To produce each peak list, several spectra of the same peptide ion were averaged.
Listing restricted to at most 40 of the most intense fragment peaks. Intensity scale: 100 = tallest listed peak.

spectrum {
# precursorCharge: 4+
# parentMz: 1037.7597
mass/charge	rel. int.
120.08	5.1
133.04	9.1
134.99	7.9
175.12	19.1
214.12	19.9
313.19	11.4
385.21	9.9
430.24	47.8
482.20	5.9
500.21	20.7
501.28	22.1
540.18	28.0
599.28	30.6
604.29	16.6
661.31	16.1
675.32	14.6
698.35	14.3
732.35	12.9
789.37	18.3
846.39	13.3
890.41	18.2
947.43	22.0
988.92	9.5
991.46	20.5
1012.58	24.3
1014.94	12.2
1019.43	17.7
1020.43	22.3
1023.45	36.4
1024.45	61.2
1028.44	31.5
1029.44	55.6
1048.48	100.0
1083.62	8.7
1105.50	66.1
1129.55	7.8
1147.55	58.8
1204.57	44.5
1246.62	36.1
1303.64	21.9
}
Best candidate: VVC[Carbamidomethyl]GDLC[Carbamidomethyl]ASTTAPVVSTRVSSVPSNSNVVVGTTNAC[Carbamidomethyl]APSAR
Probability correct: 90%
PTMs: carbamidomethylation on C3, carbamidomethylation on C7 and carbamidomethylation on C36; Bonds covered: 11 of 40; Protein's organism: Homo sapiens
Assignments: 175.12 (y1+); 430.24 (y4+); 501.28 (y5+); 661.31 (y6+); 732.35 (y7+); 846.39 (y8+); 947.43 (y9+); 1048.48 (y10+); 1105.50 (y11+); 1204.57 (y12+); 1303.64 (y13+); 313.19 (internal-NVV); 500.21 (internal-PSNSN); 599.28 (internal-PSNSNV); 133.04 (imm(C(cam)))

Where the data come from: The sample is from Homo sapiens. Ions fragmented via HCD.